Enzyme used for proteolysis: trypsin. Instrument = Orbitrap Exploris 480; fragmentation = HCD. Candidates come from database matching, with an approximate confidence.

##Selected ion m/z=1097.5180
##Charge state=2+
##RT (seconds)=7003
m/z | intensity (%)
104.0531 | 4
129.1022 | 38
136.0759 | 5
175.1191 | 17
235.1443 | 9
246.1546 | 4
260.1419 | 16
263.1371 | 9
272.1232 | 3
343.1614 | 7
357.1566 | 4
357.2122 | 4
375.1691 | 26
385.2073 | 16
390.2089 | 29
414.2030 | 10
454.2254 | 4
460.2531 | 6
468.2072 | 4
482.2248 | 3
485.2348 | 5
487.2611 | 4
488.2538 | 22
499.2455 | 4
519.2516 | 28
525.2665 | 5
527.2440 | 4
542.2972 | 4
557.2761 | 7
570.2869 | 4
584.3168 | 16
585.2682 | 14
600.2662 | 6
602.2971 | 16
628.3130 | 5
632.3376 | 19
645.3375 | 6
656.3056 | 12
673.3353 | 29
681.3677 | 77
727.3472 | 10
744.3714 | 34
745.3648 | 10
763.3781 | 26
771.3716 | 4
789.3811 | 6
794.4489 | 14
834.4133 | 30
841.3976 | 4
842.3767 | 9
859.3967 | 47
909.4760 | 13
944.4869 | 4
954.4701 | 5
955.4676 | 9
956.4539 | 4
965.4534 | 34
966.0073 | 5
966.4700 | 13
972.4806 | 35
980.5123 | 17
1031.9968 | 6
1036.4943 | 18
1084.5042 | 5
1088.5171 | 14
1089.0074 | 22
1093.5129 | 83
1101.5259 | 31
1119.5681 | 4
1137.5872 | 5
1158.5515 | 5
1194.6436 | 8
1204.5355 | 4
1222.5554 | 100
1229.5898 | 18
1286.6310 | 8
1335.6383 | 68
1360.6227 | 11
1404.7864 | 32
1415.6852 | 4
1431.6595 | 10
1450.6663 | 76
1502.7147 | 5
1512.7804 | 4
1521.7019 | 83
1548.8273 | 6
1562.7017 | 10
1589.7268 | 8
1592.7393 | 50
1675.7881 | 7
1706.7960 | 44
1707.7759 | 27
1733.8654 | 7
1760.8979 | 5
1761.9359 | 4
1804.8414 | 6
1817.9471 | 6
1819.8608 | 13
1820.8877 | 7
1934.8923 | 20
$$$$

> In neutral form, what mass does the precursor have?
2193.021 Da [(m/z − 1.00728) × 2].

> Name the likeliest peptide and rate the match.
MKDLNAADIEGAMAMIEGSAR
Confidence: 99%

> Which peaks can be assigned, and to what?
104.05: Imm-M
175.12: y1
246.15: y2
260.14: b2
343.16: int(DLN)
357.16: b3-H2O
357.21: int(KDL)
375.17: b3
390.21: y4
488.25: b4
519.25: y5
585.27: b5-NH3
602.30: b5
632.34: y6
645.34: a6
656.31: b6-NH3
673.34: b6
727.35: b7-NH3
744.37: b7
745.36: y7-H2O
763.38: y7
834.41: y8
842.38: b8-NH3
859.40: b8
944.49: a9
954.47: b9-H2O
965.45: y9
972.48: b9
1032.00: y20 2+
1036.49: y10
1084.50: b10-NH3
1088.52: parent-H2O 2+
1089.01: parent-NH3 2+
1093.51: y11
1101.53: b10
1158.55: b11
1204.54: y12-H2O
1222.56: y12
1229.59: b12
1335.64: y13
1360.62: b13
1431.66: b14
1450.67: y14
1521.70: y15
1562.70: b15
1592.74: y16
1675.79: b16
1706.80: y17
1804.84: b17
1819.86: y18
1934.89: y19
Probable second peptide in the scan: YVIGPDGSPLTIADLPPPNTR, charge 2, m/z 1097.08; its peaks: b2 263.14, y4 487.26, y5 584.32, y6 681.37, b8 789.38, y7 794.45, y8 909.48, y9 980.51, y11 1194.64, y13 1404.79, y18 1817.95